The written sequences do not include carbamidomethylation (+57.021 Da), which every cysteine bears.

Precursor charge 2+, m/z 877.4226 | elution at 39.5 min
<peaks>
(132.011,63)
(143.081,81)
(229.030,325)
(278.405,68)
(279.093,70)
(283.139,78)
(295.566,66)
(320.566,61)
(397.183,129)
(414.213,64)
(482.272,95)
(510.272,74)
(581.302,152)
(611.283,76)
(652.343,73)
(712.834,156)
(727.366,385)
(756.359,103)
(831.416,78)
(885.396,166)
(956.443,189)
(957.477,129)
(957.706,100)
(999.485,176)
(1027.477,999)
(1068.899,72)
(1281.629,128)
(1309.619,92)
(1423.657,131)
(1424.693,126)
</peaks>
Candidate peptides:
* AAEAREQEAAPGGAGGLAAG, fairly high, 90%
Mass error: -4.8 ppm
Intensity explained: 58%
From protein: Microtubule-associated protein 6 (MAP6, Q96JE9)
Observed mass: 1752.831 Da
Peptide ends: one end was not made by the enzyme
Matched peaks: [(143.081, "b(2)"), (283.139, "int APGG"), (397.183, "int PGGAGG"), (611.283, "b(6)-17"), (727.366, "y(10)"), (756.359, "b(7)"), (885.396, "b(8)"), (956.443, "b(9)"), (999.485, "a(10)"), (1027.477, "b(10)"), (1309.619, "b(14)"), (1423.657, "b(16)")]

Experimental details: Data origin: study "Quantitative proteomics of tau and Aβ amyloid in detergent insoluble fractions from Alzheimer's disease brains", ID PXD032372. Biological source: Homo sapiens. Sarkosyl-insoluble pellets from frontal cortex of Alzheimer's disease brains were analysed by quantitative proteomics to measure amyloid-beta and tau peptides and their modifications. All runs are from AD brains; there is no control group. Digestion of the proteins employed Lys-N. Spectra were recorded on Orbitrap Eclipse using HCD fragmentation.